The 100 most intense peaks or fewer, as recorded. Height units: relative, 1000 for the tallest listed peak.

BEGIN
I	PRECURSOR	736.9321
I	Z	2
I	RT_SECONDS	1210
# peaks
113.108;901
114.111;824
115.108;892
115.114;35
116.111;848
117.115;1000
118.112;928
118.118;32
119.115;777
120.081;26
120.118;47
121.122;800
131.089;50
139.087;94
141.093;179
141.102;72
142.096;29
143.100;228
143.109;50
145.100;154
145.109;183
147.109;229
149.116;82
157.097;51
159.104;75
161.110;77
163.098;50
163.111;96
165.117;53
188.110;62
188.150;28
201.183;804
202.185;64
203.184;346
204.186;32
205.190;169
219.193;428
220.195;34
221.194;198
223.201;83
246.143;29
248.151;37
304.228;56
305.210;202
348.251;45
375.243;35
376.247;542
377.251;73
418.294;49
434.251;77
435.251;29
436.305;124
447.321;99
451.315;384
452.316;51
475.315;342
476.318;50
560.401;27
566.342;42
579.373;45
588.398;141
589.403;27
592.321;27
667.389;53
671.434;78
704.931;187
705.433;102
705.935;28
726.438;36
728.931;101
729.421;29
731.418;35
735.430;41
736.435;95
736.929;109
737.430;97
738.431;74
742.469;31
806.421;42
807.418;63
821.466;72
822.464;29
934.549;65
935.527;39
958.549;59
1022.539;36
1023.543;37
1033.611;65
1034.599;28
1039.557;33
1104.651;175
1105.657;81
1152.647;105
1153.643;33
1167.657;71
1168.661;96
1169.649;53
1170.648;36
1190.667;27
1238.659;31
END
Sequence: (+304.21)-AVLM(+15.99)ATDK(+304.21) (99%)
Elemental formula: C50[13C]14H113N15[15N]2O19S | Calculated mass: 1471.8530 Da | Explained intensity: 63% | Source protein: Transketolase, central region (MAE_41400, B0JR93) | Neutral mass: 1471.850 Da | Order not fixed by the main ion series: M4-A5
Explained peaks:
| m/z | ion |
|---|---|
| 113.108 | reporter ion |
| 114.111 | reporter ion |
| 115.108 | reporter ion |
| 115.114 | reporter ion |
| 116.111 | reporter ion |
| 117.115 | reporter ion |
| 118.112 | reporter ion |
| 118.118 | reporter ion |
| 119.115 | reporter ion |
| 120.118 | reporter ion |
| 121.122 | reporter ion |
| 305.210 | intact tag |
| 348.251 | a1 |
| 376.247 | b1 |
| 377.251 | b1 iso1 |
| 447.321 | a2 |
| 451.315 | y1 |
| 452.316 | y1 iso1 |
| 475.315 | b2 |
| 476.318 | b2 iso1 |
| 560.401 | a3 |
| 566.342 | y2 |
| 588.398 | b3 |
| 589.403 | b3 iso1 |
| 667.389 | y3 |
| 671.434 | b4-CH4SO |
| 704.931 | precursor-CH4SO(2+) |
| 705.433 | precursor-CH4SO(2+) iso1 |
| 705.935 | precursor-CH4SO(2+) iso2 |
| 736.929 | precursor(2+) |
| 737.430 | precursor(2+) iso1 |
| 742.469 | b5-CH4SO |
| 821.466 | y5-CH4SO |
| 822.464 | y5-CH4SO iso1 |
| 934.549 | y6-CH4SO |
| 958.549 | b7-CH4SO |
| 1022.539 | b7 |
| 1023.543 | b7 iso1 |
| 1033.611 | y7-CH4SO |

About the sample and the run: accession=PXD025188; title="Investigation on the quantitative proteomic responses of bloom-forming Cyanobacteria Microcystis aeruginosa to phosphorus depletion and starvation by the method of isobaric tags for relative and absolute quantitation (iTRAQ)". Sampled organism(s): Microcystis aeruginosa. Cells ground in liquid nitrogen, TCA/acetone precipitation, SDT lysis, FASP trypsin digestion, 8-plex iTRAQ labelling, pooled, SCX fractionation into 15 fractions, C18 nanoLC-MS/MS (60 min) on Q Exactive, positive mode, top-10 HCD. Sample details: strain: FACHB-905; material: cells; medium: BG-11 with varied phosphorus; time: 7 days; mixed conditions: phosphorus 5.4 mg/L (2 replicates), 0.054 mg/L (3 replicates), 0 mg/L (3 replicates); fraction: SCX fraction 7. Proteolytic enzyme: trypsin. The fragmentation method was HCD, and the measurements were made on Q Exactive HF.